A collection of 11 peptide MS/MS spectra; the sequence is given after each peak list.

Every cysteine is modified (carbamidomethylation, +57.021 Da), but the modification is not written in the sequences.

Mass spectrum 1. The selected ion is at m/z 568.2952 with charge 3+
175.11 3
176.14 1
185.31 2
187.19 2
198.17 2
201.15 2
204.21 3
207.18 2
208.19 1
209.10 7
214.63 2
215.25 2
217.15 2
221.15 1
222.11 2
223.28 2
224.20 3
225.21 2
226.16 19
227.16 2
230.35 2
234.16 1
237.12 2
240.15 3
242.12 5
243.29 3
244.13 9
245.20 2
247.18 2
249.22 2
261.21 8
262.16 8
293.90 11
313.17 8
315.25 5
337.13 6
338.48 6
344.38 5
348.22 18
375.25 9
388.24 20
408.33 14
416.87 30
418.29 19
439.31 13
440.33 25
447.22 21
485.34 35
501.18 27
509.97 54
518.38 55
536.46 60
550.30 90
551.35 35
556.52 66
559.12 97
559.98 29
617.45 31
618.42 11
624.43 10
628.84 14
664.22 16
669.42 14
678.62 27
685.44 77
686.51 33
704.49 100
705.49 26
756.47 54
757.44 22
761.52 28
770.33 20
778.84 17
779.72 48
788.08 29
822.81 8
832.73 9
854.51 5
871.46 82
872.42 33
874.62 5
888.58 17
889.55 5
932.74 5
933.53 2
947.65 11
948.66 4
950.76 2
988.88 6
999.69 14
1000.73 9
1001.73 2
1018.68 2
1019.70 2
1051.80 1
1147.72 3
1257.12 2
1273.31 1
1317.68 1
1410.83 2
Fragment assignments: 261.21 y2 +NK | 348.22 y3 +S | 447.22 y4 +V | 224.20 y4 2+ | 518.38 y5 +A | 617.45 y6 +V | 704.49 y7 +S | 416.87 y8 2+ +K | 947.65 y9 +D | 1018.68 y10 +A | 509.97 y10 2+ | 1147.72 y11 +E | 485.34 b4 | 685.44 b6 +AE | 756.47 b7 +A | 871.46 b8 +D | 999.69 b9 +K | 628.84 b12 2+ +SVA | 678.62 b13 2+ +V | 778.84 b15 2+ +SN | 244.13 y2-NH3 | 854.51 b8-NH3 | 669.42 b13-H2O 2+ | 618.42 y6 isotope | 686.51 b6 isotope | 705.49 y7 isotope | 757.44 b7 isotope | 872.42 b8 isotope | 948.66 y9 isotope | 1000.73 b9 isotope
Sequence: REAQAEADKSVAVSNK
Probability: 99%

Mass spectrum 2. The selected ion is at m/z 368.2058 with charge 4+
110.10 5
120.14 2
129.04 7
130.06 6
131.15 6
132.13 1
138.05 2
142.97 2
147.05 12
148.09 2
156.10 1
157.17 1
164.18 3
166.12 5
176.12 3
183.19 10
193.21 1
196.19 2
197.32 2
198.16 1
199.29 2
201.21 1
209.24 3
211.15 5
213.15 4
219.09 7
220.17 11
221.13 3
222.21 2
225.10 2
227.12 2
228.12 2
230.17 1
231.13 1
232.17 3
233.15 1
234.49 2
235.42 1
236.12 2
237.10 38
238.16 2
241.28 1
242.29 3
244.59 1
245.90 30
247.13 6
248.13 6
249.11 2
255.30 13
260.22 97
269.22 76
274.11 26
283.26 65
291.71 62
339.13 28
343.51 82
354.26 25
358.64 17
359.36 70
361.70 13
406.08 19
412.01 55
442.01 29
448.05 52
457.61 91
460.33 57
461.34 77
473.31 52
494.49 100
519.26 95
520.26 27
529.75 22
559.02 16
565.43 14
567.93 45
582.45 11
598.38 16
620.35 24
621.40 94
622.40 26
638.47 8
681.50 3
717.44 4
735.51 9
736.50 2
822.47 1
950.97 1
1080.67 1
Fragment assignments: 147.05 y1 +K | 638.47 y5 | 735.51 y6 +P | 291.71 y7 3+ +H | 494.49 y8 2+ +D | 567.93 y9 2+ +F | 457.61 y11 3+ +HV | 237.10 b2 +VH | 242.29 b4 2+ +VF | 598.38 b5 +D | 473.31 b8 2+ +HPL | 529.75 b9 2+ +I | 442.01 b11 3+ +QH | 129.04 y1-H2O | 620.35 y5-H2O | 559.02 y9-H2O 2+ | 219.09 b2-H2O | 209.24 a2 | 245.90 b6 3+ or y6 3+ | 412.01 y3 or y10 3+ | 110.10 immonium H | 736.50 y6 isotope
Sequence: VHVFDHPLIQHK
Probability: 99%

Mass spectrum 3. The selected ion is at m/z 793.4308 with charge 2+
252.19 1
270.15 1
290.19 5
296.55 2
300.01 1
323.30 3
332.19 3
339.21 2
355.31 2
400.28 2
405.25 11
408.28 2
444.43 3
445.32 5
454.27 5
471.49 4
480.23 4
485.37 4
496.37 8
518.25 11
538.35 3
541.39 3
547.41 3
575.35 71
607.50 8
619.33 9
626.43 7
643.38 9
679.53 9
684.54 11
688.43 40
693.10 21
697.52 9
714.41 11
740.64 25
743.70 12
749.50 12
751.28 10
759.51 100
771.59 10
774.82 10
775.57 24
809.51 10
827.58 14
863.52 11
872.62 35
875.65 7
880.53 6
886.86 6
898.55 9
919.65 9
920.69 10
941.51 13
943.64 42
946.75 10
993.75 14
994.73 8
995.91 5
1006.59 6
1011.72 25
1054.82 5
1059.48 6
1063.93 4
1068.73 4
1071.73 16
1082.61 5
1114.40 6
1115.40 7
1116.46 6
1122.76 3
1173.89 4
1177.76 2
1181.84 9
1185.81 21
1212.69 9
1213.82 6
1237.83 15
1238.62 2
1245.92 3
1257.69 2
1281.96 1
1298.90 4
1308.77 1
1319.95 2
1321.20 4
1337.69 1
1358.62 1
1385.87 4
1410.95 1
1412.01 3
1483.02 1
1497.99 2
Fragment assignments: 290.19 y2 +DR | 405.25 y3 +D | 518.25 y4 +I | 575.35 y5 +G | 688.43 y6 +L | 759.51 y7 +A | 872.62 y8 +I | 943.64 y9 +A | 1071.73 y10 +Q | 1185.81 y11 +N | 1298.90 y12 +L | 1385.87 y13 +S | 643.38 b6 | 714.41 b7 +A | 827.58 b8 +I | 898.55 b9 +A | 1011.72 b10 +L | 1068.73 b11 +G | 1181.84 b12 +I | 684.54 y13-H2O 2+ | 626.43 b6-NH3 | 697.52 b7-NH3 | 809.51 b8-H2O | 880.53 b9-H2O | 993.75 b10-H2O | 994.73 b10-H2O isotope
Sequence: VTSLNQAIALGIDDR
Probability: 99%

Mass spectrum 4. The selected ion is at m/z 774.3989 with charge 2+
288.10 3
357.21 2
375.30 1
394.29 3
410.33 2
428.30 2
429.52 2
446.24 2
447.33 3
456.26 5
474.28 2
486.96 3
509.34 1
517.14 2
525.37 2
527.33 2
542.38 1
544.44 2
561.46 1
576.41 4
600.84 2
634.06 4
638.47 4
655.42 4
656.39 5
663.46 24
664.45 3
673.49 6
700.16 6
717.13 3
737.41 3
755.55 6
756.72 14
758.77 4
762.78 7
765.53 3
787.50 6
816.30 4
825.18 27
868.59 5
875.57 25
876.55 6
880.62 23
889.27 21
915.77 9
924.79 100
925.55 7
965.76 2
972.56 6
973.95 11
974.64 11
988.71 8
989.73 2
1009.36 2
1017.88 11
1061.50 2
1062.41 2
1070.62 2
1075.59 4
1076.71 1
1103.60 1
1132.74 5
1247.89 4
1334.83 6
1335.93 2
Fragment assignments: 447.33 y4 | 576.41 y5 +E | 663.46 y6 +S | 875.57 y8 +VI | 988.71 y9 +I | 1132.74 y11 +GS | 1247.89 y12 +D | 1334.83 y13 +S | 673.49 b7 | 972.56 b10 +VIS | 456.26 b5-NH3 | 542.38 b6-H2O | 655.42 b7-H2O | 656.39 b7-NH3 | 755.55 b8-NH3 | 868.59 b9-NH3 | 765.53 precursor-H2O 2+ | 664.45 y6 isotope | 876.55 y8 isotope | 989.73 y9 isotope | 1335.93 y13 isotope
Sequence: VNSDGSIVISESNVK
Probability: 99%

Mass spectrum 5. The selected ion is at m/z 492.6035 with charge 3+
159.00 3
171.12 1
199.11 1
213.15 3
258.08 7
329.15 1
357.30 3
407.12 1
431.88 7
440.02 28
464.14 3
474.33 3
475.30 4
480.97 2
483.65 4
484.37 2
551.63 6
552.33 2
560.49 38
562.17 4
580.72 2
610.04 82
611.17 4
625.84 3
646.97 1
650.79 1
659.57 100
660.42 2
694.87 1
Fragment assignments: 431.88 y7 2+ | 560.49 y9 2+ +QE | 610.04 y10 2+ +V | 659.57 y11 2+ +V | 440.02 y11 3+ | 159.00 b2 +SA | 258.08 b3 +V | 357.30 b4 +V
Sequence: SAVVQEGQNFLKR
Probability: 90%

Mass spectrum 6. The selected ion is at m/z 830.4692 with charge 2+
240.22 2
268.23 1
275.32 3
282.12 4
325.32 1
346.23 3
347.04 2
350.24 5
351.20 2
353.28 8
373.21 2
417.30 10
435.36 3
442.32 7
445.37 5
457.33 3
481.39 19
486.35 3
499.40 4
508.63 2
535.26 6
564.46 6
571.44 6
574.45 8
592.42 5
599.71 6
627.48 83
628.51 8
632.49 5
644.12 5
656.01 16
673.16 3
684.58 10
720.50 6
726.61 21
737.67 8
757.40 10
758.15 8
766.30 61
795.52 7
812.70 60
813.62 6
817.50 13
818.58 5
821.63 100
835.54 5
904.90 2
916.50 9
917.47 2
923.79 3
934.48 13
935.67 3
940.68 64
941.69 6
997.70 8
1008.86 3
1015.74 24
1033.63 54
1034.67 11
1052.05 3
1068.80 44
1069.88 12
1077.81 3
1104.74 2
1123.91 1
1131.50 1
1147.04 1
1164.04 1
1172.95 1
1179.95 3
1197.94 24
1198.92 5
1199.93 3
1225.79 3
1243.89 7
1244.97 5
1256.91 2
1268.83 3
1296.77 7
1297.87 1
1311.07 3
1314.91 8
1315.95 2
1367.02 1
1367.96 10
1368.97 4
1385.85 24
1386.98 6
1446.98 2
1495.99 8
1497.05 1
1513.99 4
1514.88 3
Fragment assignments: 275.32 y2 +KK | 346.23 y3 +A | 417.30 y4 +A | 627.48 y6 +PI | 726.61 y7 +V | 940.68 y9 +DV | 1068.80 y10 +K | 1197.94 y11 +E | 656.01 y12 2+ +L | 737.67 y13 2+ +Y | 766.30 y14 2+ +G | 350.24 b3 +EGY | 592.42 b5 +LE | 720.50 b6 +K | 835.54 b7 +D | 934.48 b8 +V | 1033.63 b9 +V | 1243.89 b11 +PI | 1314.91 b12 +A | 1385.85 b13 +A | 445.37 b4-H2O | 574.45 b5-H2O | 817.50 b7-H2O | 916.50 b8-H2O | 1015.74 b9-H2O | 1225.79 b11-H2O | 1296.77 b12-H2O | 1367.96 b13-H2O | 684.58 b13-H2O 2+ | 1495.99 b14-H2O | 435.36 a4 | 564.46 a5 | 821.63 precursor-H2O 2+ | 351.20 b3 isotope | 628.51 y6 isotope | 935.67 b8 isotope | 941.69 y9 isotope | 1034.67 b9 isotope | 1069.88 y10 isotope | 1198.92 y11 isotope | 1244.97 b11 isotope | 1315.95 b12 isotope | 1368.97 b13-H2O isotope | 1386.98 b13 isotope
Sequence: EGYLEKDVVPIAAKK
Probability: 99%

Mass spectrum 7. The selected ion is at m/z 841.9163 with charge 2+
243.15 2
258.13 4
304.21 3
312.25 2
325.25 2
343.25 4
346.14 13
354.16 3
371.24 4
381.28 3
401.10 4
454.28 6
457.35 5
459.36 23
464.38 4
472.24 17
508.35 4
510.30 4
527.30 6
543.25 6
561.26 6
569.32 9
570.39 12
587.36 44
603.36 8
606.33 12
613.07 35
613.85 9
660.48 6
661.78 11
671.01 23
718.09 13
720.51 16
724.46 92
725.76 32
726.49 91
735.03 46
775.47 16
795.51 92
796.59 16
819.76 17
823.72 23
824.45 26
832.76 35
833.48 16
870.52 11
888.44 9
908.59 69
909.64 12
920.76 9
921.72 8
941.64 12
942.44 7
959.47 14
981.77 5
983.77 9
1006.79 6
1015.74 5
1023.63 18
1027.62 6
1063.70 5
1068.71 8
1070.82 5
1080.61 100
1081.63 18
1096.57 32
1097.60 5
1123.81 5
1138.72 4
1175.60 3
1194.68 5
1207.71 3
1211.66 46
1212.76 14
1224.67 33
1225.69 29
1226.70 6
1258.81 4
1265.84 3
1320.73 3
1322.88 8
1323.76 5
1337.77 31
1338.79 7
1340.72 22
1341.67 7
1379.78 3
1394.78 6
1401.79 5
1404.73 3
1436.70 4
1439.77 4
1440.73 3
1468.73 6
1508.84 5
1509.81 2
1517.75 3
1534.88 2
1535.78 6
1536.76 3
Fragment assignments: 346.14 y3 +GNR | 459.36 y4 +L | 587.36 y5 +Q | 724.46 y6 +H | 795.51 y7 +A | 908.59 y8 +I | 1023.63 y9 +D | 1080.61 y10 +G | 1211.66 y11 +M | 606.33 y11 2+ | 1340.72 y12 +E | 671.01 y12 2+ | 1468.73 y13 +Q | 735.03 y13 2+ | 343.25 b3 +TLQ | 472.24 b4 +E | 603.36 b5 +M | 660.48 b6 +G | 775.47 b7 +D | 888.44 b8 +I | 959.47 b9 +A | 1096.57 b10 +H | 1224.67 b11 +Q | 613.07 b11 2+ | 1337.77 b12 +L | 1394.78 b13 +G | 1508.84 b14 +N | 569.32 y5-H2O | 570.39 y5-NH3 | 1063.70 y10-NH3 | 1194.68 y11-NH3 | 325.25 b3-H2O | 454.28 b4-H2O | 870.52 b8-H2O | 1207.71 b11-NH3 | 1320.73 b12-NH3 | 832.76 precursor-H2O 2+ | 796.59 y7 isotope | 909.64 y8 isotope | 1081.63 y10 isotope | 1097.60 b10 isotope | 1212.76 y11 isotope | 1225.69 b11 isotope | 1338.79 b12 isotope | 1341.67 y12 isotope | 1509.81 b14 isotope
Sequence: TLQEMGDIAHQLGNR
Probability: 99%

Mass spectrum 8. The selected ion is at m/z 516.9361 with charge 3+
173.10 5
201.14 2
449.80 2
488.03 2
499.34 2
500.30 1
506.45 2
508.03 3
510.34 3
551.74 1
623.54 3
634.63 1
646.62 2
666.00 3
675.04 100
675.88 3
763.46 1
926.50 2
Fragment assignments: 510.34 y4 | 623.54 y5 +L | 675.04 y11 2+ | 201.14 b2 +SI | 926.50 b8 | 666.00 y11-H2O 2+ | 173.10 a2
Sequence: SIGYKDDFLSYLK
Probability: 90%

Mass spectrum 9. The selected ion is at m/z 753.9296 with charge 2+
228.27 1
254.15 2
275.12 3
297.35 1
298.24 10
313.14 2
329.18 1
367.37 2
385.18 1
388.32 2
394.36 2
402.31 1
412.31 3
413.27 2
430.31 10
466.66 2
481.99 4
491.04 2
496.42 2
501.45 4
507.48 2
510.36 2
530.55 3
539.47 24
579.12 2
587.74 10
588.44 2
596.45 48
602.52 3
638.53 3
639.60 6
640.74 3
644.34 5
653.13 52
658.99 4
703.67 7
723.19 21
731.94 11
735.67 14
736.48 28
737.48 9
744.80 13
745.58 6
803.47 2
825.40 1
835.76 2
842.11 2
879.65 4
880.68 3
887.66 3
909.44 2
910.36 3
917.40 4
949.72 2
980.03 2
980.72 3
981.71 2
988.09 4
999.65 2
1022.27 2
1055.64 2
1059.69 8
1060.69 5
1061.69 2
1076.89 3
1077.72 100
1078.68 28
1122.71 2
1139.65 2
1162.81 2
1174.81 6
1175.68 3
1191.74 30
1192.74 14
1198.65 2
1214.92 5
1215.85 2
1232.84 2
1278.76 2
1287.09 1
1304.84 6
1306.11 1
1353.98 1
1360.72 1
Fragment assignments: 275.12 y2 +KK | 501.45 y4 +LL | 602.52 y5 +T | 879.65 y7 +NY | 980.72 y8 +T | 491.04 y8 2+ | 1077.72 y9 +P | 539.47 y9 2+ | 1191.74 y10 +N | 596.45 y10 2+ | 1304.84 y11 +I | 653.13 y11 2+ | 703.67 y12 2+ +T | 430.31 b4 | 1059.69 y9-H2O | 1174.81 y10-NH3 | 298.24 b3-H2O | 412.31 b4-H2O | 887.66 b8-H2O | 744.80 precursor-H2O 2+ | 981.71 y8 isotope | 1078.68 y9 isotope | 1175.68 y10-NH3 isotope | 1192.74 y10 isotope
Sequence: TTINPTNYTLLKK
Probability: 99%

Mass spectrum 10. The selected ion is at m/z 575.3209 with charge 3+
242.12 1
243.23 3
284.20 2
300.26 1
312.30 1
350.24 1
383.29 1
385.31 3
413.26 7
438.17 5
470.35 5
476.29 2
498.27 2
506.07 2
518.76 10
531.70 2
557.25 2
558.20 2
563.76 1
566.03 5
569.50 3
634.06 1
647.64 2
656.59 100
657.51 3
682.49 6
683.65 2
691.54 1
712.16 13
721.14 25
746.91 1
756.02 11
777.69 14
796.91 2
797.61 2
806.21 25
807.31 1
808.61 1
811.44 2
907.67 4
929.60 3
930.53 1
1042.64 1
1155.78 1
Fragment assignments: 470.35 y4 | 682.49 y6 +LV | 656.59 y11 2+ | 438.17 y11 3+ | 721.14 y12 2+ +E | 777.69 y13 2+ +L | 518.76 y13 3+ | 806.21 y14 2+ +G | 284.20 b3 +LGL | 413.26 b4 +E | 929.60 b8 | 712.16 y12-H2O 2+ | 385.31 a4 | 683.65 y6 isotope | 930.53 b8 isotope
Sequence: LGLEPQQYILVSAHR
Probability: 99%

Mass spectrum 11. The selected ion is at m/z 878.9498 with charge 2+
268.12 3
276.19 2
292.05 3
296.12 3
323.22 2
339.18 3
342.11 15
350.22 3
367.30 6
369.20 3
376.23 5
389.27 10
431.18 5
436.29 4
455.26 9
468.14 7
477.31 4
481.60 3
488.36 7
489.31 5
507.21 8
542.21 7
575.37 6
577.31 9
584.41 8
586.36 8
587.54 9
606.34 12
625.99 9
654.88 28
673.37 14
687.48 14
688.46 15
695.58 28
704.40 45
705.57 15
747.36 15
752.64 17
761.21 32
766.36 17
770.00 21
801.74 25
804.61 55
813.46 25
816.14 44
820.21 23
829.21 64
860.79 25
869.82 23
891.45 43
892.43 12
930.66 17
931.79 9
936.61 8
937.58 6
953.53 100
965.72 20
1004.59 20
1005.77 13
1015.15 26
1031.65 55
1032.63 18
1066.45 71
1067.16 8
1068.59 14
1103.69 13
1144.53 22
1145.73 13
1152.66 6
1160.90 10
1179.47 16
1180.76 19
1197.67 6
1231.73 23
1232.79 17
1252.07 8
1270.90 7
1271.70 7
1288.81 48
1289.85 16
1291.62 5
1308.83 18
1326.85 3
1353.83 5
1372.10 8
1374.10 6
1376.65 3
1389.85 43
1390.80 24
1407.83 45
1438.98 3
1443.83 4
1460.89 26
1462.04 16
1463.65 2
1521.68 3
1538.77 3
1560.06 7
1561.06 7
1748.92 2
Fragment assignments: 577.31 y5 | 804.61 y7 +LN | 1031.65 y9 +NI | 1288.81 y11 +KE | 1389.85 y12 +T | 953.53 b8 | 477.31 b8 2+ | 1180.76 b10 +LN | 1308.83 b11 +Q | 654.88 b11 2+ | 1407.83 b12 +V | 704.40 b12 2+ | 1538.77 b13 +M | 770.00 b13 2+ | 813.46 b14 2+ +S | 673.37 y6-H2O | 1270.90 y11-H2O | 1271.70 y11-NH3 | 936.61 b8-NH3 | 1152.66 a10 | 695.58 y12 2+ or b12-H2O 2+ | 937.58 b8-NH3 isotope | 1032.63 y9 isotope | 1289.85 y11 isotope
Sequence: YGFTKENILNQVMSL
Probability: 99%

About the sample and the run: Organism(s): Staphylococcus aureus subsp. aureus str. Newman. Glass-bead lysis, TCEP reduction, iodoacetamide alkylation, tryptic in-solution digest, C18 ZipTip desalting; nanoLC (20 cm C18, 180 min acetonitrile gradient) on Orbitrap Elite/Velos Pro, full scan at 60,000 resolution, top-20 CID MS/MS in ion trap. Proteins were digested with trypsin. Fragments were measured at unit resolution, so match them within 0.5 m/z.